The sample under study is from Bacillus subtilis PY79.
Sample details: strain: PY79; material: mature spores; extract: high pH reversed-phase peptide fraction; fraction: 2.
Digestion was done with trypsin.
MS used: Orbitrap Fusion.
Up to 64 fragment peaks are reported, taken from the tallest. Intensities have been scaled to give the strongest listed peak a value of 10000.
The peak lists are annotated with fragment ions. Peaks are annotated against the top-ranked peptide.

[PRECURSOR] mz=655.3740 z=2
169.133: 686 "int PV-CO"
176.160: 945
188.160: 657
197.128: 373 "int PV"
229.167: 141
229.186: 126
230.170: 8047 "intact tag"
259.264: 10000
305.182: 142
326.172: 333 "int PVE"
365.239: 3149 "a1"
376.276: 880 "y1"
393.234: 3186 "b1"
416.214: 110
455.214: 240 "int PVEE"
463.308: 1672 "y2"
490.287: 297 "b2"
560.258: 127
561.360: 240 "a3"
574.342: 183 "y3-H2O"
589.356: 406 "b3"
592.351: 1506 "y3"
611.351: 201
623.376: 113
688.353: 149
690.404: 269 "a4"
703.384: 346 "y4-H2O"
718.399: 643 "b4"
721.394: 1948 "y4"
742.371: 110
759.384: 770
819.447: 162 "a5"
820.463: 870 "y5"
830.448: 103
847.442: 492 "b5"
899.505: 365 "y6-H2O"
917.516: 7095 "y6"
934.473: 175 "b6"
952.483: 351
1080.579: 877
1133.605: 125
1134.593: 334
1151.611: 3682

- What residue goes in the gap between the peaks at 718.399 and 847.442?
  The gap equals 129.043 and corresponds to glutamate (E), which has a residue mass of 129.043.

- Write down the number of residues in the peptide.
  The peptide has 7 residues.

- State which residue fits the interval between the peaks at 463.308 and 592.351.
  The peaks are 129.043 apart, matching glutamate (E) with residue mass 129.043.

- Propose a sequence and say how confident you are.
  (+229.16)-YPVEESK(+229.16), 0.99